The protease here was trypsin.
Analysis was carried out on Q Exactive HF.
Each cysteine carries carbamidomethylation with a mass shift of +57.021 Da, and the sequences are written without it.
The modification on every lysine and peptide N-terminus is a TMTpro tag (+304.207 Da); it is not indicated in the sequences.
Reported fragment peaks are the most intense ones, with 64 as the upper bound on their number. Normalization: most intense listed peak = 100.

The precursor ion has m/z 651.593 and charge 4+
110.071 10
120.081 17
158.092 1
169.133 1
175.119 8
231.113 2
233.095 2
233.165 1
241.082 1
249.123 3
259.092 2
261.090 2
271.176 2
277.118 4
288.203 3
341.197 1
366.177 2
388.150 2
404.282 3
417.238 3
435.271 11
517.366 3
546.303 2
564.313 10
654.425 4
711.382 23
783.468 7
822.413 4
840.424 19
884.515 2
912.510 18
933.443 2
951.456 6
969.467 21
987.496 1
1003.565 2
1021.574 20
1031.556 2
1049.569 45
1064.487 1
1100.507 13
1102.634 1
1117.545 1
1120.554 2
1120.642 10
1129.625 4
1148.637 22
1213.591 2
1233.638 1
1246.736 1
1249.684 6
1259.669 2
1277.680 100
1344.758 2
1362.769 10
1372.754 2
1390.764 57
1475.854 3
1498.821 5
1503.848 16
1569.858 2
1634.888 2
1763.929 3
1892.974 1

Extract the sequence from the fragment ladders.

From precursor m/z 651.593 and charge 4+, the neutral mass comes to 2602.343 Da.

Reading the y ions from the C-terminus, with water plus a proton (19.018) as the start:
y1 175.119: +156.101 = R
y2 288.203: +113.084 = L/I
y3 435.271: +147.068 = F
y4 564.313: +129.042 = E
y5 711.382: +147.069 = F
y6 840.424: +129.042 = E
y7 969.467: +129.043 = E
y8 1100.507: +131.040 = M
y9 1213.591: +113.084 = L/I
Mass difference, last y ion to MH+: 1389.76 = residues left unassigned

b series, read from the N-terminus, starting from a proton (1.007):
b1 404.282: +403.275 = V with the terminal +304.21
b2 517.366: +113.084 = L/I
b3 654.425: +137.059 = H
b4 783.468: +129.043 = E
b5 912.510: +129.042 = E
b6 1049.569: +137.059 = H
b7 1148.637: +99.068 = V
b8 1277.680: +129.043 = E
b9 1390.764: +113.084 = L/I
b10 1503.848: +113.084 = L/I
b11 1634.888: +131.040 = M
b12 1763.929: +129.041 = E
b13 1892.974: +129.045 = E

Peptide: VLHEEHVELLMEEFEFLR | calculated mass: 2602.343 Da. The steps do not tell L from I, so the letters chosen there are not shown by the ladders.

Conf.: firm
Assignments:
175.119	y(1)
288.203	y(2)
435.271	y(3)
564.313	y(4)
711.382	y(5)
840.424	y(6)
969.467	y(7)
1100.507	y(8)
1213.591	y(9)
404.282	b(1)
517.366	b(2)
654.425	b(3)
783.468	b(4)
912.510	b(5)
1049.569	b(6)
1148.637	b(7)
1277.680	b(8)
1390.764	b(9)
1503.848	b(10)
1634.888	b(11)
1763.929	b(12)
1892.974	b(13)
158.092	y(1)-NH3
271.176	y(2)-NH3
546.303	y(4)-H2O
822.413	y(6)-H2O
951.456	y(7)-H2O
1031.556	b(6)-H2O
1259.669	b(8)-H2O
1372.754	b(9)-H2O
884.515	a(5)
1021.574	a(6)
1120.642	a(7)
1249.684	a(8)
1362.769	a(9)
1475.854	a(10)
233.095	internal-ME-CO
241.082	internal-EE-H2O
249.123	internal-EF-CO
259.092	internal-EE
261.090	internal-ME
277.118	internal-EF
366.177	internal-EHV
110.071	imm H
120.081	imm F